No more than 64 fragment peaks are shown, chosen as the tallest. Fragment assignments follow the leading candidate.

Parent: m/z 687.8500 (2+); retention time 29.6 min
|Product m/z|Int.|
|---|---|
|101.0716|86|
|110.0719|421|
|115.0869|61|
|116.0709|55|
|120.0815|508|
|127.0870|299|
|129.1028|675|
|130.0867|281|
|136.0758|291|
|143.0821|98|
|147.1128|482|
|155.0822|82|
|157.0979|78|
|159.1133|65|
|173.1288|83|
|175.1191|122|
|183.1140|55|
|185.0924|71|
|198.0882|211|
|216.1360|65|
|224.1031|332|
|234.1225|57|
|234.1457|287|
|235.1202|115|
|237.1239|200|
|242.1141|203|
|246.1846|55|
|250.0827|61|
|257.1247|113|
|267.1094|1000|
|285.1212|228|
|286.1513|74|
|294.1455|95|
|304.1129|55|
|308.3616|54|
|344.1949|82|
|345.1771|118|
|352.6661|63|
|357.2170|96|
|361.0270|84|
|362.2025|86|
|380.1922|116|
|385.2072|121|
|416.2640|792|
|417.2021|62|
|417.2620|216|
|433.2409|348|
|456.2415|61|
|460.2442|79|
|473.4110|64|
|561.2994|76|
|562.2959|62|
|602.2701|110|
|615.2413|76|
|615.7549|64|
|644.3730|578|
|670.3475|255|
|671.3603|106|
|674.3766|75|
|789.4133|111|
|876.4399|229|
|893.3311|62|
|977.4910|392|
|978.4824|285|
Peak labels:
mz,ion
147.1128,y(1)
234.1457,y(2)
362.2025,y(3)
433.2409,y(4)
561.2994,y(5)
674.3766,y(6)
789.4133,y(7)
876.4399,y(8)
977.4910,y(9)
198.0882,b(2)
285.1212,b(3)
129.1028,y(1)-H2O
130.0867,y(1)-NH3
216.1360,y(2)-H2O
344.1949,y(3)-H2O
345.1771,y(3)-NH3
267.1094,b(3)-H2O
380.1922,b(4)-H2O
257.1247,a(3)
304.1129,internal TSD
101.0716,imm. Q
Likeliest peptide: (carb)-GPSLTSDLQAQSK
Certainty: 0.99
Mods: carbamylation on the N-terminus | Chemical formula: C56H95N17O23 | Theoretical neutral mass: 1373.6787 Da | Mass error: +4.9 ppm | Bond coverage: 11 of 12 | Precursor neutral mass: 1373.685 Da | Residues whose order the peaks leave open: G1-P2

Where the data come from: Organism: Homo sapiens. Precursor fragmentation: HCD.